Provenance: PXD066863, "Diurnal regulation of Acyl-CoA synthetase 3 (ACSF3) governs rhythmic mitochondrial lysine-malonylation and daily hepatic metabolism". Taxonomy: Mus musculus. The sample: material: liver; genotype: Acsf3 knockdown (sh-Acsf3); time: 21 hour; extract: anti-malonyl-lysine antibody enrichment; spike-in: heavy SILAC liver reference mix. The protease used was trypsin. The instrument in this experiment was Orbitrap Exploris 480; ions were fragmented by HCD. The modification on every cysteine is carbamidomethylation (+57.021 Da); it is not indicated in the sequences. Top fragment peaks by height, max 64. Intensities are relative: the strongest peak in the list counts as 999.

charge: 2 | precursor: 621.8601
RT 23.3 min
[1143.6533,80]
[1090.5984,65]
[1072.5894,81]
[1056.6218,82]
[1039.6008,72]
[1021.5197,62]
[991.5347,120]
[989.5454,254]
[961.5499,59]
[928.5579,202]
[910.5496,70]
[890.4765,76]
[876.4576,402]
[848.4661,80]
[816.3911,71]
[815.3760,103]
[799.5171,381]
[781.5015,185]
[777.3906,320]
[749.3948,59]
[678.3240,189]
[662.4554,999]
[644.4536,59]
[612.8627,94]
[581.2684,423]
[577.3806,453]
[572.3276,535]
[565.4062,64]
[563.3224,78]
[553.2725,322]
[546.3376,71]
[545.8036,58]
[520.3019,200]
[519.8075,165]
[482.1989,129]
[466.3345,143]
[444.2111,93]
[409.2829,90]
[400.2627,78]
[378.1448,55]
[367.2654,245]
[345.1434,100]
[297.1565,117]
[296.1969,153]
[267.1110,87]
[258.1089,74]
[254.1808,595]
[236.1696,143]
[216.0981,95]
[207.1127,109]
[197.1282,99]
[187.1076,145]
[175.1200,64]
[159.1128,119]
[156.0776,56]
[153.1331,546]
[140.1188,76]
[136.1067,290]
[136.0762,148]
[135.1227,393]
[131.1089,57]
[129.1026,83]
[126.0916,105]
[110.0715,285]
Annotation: 110.0715 is imm(H) | 135.1227 is y1-H2O | 136.1067 is y1-NH3 | 153.1331 is y1 | 159.1128 is a2 | 187.1076 is b2 | 197.1282 is int PV | 216.0981 is int SQ | 236.1696 is y2-H2O | 254.1808 is y2 | 258.1089 is int QE | 267.1110 is int EH | 296.1969 is int PVV | 297.1565 is b3-H2O | 345.1434 is int SQE | 367.2654 is y3 | 400.2627 is y7++ | 409.2829 is int PVVL | 444.2111 is b4 | 466.3345 is y4 | 482.1989 is int SQEH | 519.8075 is y9-H2O++ | 520.3019 is y9-NH3++ | 545.8036 is b10++ | 553.2725 is a5 | 563.3224 is y10-H2O++ | 565.4062 is y5 | 572.3276 is y10++ | 581.2684 is b5 | 612.8627 is parent-H2O++ | 644.4536 is y6-H2O | 662.4554 is y6 | 678.3240 is b6 | 749.3948 is a7 | 777.3906 is b7 | 781.5015 is y7-H2O | 799.5171 is y7 | 848.4661 is a8 | 876.4576 is b8 | 910.5496 is y8-H2O | 928.5579 is y8 | 961.5499 is a9 | 989.5454 is b9 | 1039.6008 is y9-NH3 | 1056.6218 is y9 | 1072.5894 is b10-H2O | 1090.5984 is b10 | 1143.6533 is y10
ID: VSQEHPVVLTK(+6) [99%]
Matched intensity: 85% | Source protein: Carbamoyl-phosphate synthase [ammonia], mitochondrial (Cps1, Q8C196) | Residues: 1158-1168 | Protein's organism: Mus musculus | Observed mass: 1241.706 Da | Order not shown by the fragments: none